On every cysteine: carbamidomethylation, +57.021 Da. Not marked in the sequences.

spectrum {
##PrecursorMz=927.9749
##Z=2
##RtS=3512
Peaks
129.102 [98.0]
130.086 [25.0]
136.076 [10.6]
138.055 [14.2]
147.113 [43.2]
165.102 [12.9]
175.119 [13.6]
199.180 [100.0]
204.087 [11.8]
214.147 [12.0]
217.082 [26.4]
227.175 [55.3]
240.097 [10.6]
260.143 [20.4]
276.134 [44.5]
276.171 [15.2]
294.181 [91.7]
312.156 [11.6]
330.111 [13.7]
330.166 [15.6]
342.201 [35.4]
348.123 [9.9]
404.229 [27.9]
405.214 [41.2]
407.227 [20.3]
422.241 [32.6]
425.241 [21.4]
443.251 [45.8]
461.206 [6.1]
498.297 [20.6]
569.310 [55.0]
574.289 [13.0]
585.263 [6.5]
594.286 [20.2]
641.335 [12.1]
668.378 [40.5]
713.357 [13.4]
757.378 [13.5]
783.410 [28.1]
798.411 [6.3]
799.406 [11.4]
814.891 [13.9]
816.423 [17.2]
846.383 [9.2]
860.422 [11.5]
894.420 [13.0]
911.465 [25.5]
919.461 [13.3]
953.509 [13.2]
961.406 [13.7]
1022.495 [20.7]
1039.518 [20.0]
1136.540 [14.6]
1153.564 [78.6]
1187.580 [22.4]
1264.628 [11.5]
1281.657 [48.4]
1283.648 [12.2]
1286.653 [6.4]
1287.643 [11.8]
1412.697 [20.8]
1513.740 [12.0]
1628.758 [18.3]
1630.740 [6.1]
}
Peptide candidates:
1. LIDTMKNQQDVFQFK (0.99)
Molecular formula: C83H131N21O25S
Monoisotopic mass: 1853.9346 Da
Precursor mass error: +0.4 ppm
Matched intensity: 85%
Backbone bonds with an ion: 13 of 14
Protein: Vitellogenin domain-containing protein (DPMN_192633, A0A9D4BFA6)
Residues: 617-631
Protein's organism: Dreissena polymorpha
Order not fixed by the main ion series: none
Annotated peaks:
- 199.180: a2
- 129.102: y1-18
- 294.181: y2
- 1153.564: y9
- 227.175: b2
- 569.310: y4
- 1281.657: y10
- 443.251: b4
- 276.134: int(FQ)
- 147.113: y1
- 405.214: y3-17
- 668.378: y5
- 342.201: b3
- 422.241: y3
- 783.410: y6
- 404.229: y3-18
- 217.082: int(DT)
- 911.465: y7
- 130.086: y1-17
- 1187.580: b10
- 425.241: b4-18
- 1412.697: y11
- 1022.495: y8-17
- 260.143: int(MK)
- 594.286: b10^2
- 1039.518: y8
- 1628.758: y13
- 816.423: b7
- 330.166: int(IDT)
- 276.171: y2-18
- 1136.540: y9-17
- 814.891: y13^2
- 330.111: int(DTM-18)
- 757.378: y12^2
- 919.461: precursor-17^2
- 574.289: b5
- 641.335: y10^2
- 1513.740: y12
- 312.156: int(IDT-18)
- 1264.628: y10-17
- 799.406: b7-17
- 348.123: int(DTM)
- 1286.653: b11
- 798.411: b7-18
- 461.206: int(IDTM)

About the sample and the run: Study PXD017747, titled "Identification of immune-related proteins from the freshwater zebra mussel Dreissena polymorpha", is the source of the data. The sample is from Dreissena polymorpha. Peptides were generated by digestion with trypsin. MS instrument: Q Exactive HF.